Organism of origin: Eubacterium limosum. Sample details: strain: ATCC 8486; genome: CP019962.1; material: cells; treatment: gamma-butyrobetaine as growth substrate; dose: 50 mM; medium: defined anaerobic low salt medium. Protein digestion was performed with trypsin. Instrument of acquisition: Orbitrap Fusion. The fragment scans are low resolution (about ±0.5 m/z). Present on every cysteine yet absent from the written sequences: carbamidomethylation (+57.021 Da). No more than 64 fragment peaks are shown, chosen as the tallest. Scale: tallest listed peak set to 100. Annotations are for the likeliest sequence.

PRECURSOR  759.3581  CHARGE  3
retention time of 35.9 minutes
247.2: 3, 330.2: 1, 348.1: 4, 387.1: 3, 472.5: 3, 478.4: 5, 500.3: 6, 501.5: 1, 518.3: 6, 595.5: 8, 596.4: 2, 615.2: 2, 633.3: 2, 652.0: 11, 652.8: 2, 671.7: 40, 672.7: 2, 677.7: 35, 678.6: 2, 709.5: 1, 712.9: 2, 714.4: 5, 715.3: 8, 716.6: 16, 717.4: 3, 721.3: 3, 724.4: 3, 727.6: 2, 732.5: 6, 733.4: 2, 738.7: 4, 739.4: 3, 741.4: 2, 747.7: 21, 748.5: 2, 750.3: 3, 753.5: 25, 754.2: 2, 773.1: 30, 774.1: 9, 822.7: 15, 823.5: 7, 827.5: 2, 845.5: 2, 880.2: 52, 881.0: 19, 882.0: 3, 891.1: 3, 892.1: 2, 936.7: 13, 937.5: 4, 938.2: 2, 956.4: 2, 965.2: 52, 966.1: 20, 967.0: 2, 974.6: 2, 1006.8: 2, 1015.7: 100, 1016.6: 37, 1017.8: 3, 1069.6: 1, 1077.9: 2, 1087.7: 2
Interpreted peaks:
247.2	b2
348.1	b3
387.1	b4-H2O
478.4	y4
500.3	b5-H2O
518.3	b5
595.5	y10^2
633.3	b6
652.0	y11^2
677.7	y18^3
714.4	b7-H2O
716.6	y12^2
732.5	b7
733.4	b7 iso1
753.5	p-H2O^3
773.1	y13^2
822.7	y14^2
827.5	b8-H2O
845.5	b8
880.2	y15^2
936.7	y16^2
965.2	y17^2
974.6	b9
1015.7	y18^2
Match: DMTGLDVIEINMHVDDVMTK (almost certain)
Monoisotopic mass: 2275.0534 Da | Explained intensity: 63% | Cleavages seen: 10 of 19 | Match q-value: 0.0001 | Neutral mass: 2275.052 Da | Residues whose order the peaks leave open: D1-M2, N11-D16, V17-K20